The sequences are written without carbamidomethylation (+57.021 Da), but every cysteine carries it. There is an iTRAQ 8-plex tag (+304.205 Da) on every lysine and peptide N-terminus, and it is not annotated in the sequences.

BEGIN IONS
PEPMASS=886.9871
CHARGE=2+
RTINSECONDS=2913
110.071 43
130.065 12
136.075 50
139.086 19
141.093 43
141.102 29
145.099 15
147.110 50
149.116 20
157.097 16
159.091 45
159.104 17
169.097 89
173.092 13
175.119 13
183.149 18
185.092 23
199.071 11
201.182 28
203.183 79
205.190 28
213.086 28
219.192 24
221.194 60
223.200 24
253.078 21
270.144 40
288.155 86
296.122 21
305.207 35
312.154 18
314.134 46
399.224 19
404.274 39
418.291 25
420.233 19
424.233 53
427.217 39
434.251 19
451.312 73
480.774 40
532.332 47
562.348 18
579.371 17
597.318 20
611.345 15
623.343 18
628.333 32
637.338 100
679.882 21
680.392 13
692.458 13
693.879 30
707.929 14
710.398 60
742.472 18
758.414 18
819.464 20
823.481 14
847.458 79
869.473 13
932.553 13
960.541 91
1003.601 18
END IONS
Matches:
  EYLHLPSEIVPAT - 99%
PTMs: only the fixed ones; Formula: C75[13C]7H129N18[15N]O24; Calculated mass: 1771.9663 Da; Explained intensity: 38%; Taxon: Penaeus vannamei; Measured neutral mass: 1771.960 Da; Cleavage: one end was not made by the enzyme; Residues whose order the peaks leave open: P6-E8, P11-T13
Identified fragments: [(288.155, "y3"), (434.251, "b1"), (597.318, "b2"), (710.398, "b3"), (847.458, "b4"), (960.541, "b5"), (637.338, "b8^2+"), (693.879, "b9^2+"), (173.092, "y2-H2O"), (270.144, "y3-H2O"), (628.333, "b8-H2O^2+"), (819.464, "a4"), (932.553, "a5"), (296.122, "int. PSE-H2O"), (314.134, "int. PSE"), (427.217, "int. LPSE"), (110.071, "immonium H"), (136.075, "immonium Y")]

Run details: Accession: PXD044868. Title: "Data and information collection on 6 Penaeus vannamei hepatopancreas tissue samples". Material from Penaeus vannamei was analysed. Hepatopancreas protein extraction, iTRAQ labelling of pooled subgroups (3 per group), LC-MS/MS on a Q Exactive HF. The proteins were cleaved with trypsin. The measurements were made on Q Exactive HF.